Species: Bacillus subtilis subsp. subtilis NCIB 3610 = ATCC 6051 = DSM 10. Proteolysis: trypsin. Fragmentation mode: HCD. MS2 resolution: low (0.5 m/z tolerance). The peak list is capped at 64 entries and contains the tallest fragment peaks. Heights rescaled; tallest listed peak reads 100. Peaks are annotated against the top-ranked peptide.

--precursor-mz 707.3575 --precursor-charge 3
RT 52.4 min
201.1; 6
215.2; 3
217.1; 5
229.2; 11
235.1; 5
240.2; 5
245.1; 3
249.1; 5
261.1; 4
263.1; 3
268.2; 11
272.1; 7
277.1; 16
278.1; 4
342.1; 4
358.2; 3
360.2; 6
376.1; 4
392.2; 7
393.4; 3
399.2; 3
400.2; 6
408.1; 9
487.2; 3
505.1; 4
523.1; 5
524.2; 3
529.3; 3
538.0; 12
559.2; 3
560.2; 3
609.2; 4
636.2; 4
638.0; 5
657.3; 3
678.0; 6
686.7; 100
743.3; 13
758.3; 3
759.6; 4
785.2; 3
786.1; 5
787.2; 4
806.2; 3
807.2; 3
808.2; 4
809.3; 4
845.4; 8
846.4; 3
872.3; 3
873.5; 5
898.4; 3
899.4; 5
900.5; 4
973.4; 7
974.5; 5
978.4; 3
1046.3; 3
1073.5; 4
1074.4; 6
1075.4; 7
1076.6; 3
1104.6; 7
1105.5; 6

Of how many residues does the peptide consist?
It contains 18 residues.

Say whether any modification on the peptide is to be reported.
No, there is none to report.

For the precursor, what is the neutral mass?
With 1.00728 as the proton mass, (m/z − 1.00728) × 3 = 2119.051 Da.

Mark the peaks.
272.1 y(2) +PR | 400.2 y(3) +K | 529.3 y(4) +E | 657.3 y(5) +Q | 758.3 y(6) +T | 845.4 y(7) +S | 1104.6 y(9) +MQ | 609.2 y(10)++ +I | 686.7 y(12)++ +PG | 743.3 y(13)++ +I | 229.2 b(2) +LD | 376.1 b(3) +F | 505.1 b(4) +E | 636.2 b(5) +M | 358.2 b(3)-H2O | 1105.5 y(9) M+1

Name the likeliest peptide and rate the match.
* LDFEMIPGIMQSTQEKPR (confidence 99%)

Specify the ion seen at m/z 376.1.
The peak at m/z 376.1 belongs to b(3), i.e. the first 3 residues (LDF), charge 1+.